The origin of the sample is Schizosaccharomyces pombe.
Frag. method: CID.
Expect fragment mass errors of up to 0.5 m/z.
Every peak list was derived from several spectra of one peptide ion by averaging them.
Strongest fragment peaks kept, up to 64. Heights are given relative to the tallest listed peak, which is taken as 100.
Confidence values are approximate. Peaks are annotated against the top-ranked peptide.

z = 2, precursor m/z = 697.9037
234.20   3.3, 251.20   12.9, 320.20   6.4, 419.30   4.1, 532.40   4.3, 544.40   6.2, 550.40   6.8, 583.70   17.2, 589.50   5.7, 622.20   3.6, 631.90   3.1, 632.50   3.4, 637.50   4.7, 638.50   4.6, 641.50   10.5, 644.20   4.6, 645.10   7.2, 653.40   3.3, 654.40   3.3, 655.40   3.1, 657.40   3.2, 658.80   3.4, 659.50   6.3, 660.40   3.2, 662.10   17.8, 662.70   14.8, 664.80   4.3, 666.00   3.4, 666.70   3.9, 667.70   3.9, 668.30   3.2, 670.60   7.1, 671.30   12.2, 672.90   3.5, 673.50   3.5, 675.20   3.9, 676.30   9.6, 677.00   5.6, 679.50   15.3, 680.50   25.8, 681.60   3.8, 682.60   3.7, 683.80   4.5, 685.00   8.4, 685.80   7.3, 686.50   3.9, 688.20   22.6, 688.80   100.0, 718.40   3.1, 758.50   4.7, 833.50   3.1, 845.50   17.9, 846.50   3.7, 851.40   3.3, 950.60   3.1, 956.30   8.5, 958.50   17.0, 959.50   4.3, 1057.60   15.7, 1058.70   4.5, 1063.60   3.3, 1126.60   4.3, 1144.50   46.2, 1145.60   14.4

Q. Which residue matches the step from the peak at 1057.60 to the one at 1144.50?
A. The residue matching the gap of 86.90 is serine (S), residue mass 87.03.

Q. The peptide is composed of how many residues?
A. 13 amino acid residues.

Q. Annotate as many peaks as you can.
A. 688.80 p-H2O²⁺ | 1144.50 y11 | 845.50 y8 | 958.50 y9 | 1057.60 y10 | 1145.60 y11 iso1 | 251.20 b2 | 641.50 y12²⁺ | 550.40 b5 | 320.20 b3-H2O | 659.50 y6 | 544.40 y5 | 758.50 y7 | 637.50 b6 | 1058.70 y10 iso1 | 1126.60 y11-H2O | 532.40 b5-H2O | 959.50 y9 iso1 | 419.30 b4-H2O | 846.50 y8 iso1 | 851.40 b8 | 1063.60 b10 | 660.40 y6 iso1 | 950.60 b9 | 718.40 b7-H2O | 833.50 b8-H2O

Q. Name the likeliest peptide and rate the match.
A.
* IHSVISVDVLANK	almost certain, 99%

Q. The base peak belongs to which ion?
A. m/z 688.80 corresponds to p-H2O²⁺, i.e. the whole peptide after loss of water.

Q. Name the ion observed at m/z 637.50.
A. The peak at m/z 637.50 is assigned to b6, which represents the first 6 residues (IHSVIS), charge 1+.

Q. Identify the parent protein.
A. Eukaryotic translation initiation factor 3 subunit E (int6, O94513), residues 367 to 379.